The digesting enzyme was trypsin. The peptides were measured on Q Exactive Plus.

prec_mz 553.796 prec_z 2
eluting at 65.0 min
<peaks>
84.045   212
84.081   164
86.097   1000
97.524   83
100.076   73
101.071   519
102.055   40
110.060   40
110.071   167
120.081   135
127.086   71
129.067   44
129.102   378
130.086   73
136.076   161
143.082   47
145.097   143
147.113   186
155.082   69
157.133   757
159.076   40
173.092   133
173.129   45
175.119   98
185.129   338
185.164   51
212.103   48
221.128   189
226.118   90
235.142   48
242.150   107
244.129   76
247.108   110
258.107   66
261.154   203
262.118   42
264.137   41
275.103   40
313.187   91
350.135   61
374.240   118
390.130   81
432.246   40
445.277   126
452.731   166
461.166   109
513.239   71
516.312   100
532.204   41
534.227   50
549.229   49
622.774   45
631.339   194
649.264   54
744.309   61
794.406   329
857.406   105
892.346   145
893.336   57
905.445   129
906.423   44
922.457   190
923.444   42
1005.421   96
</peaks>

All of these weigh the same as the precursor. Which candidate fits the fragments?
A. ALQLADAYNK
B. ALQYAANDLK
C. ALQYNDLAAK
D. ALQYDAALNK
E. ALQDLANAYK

Answer: D
Matched b and y ions: 6 for A, 6 for B, 6 for C, 10 for D and 5 for E.

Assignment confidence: 99%
Peak assignments: 84.045 = immonium Q-NH3, 84.081 = immonium K-NH3, 86.097 = immonium L/I, 101.071 = immonium Q, 129.102 = y1-H2O, 130.086 = y1-NH3, 136.076 = immonium Y, 143.082 = internal AA, 147.113 = y1, 157.133 = a2, 185.129 = b2, 242.150 = internal LQ, 244.129 = y2-NH3, 258.107 = internal DAA, 261.154 = y2, 313.187 = b3, 350.135 = internal YDA, 374.240 = y3, 445.277 = y4, 452.731 = y8-H2O 2+, 516.312 = y5, 631.339 = y6, 794.406 = y7, 905.445 = y8-NH3, 922.457 = y8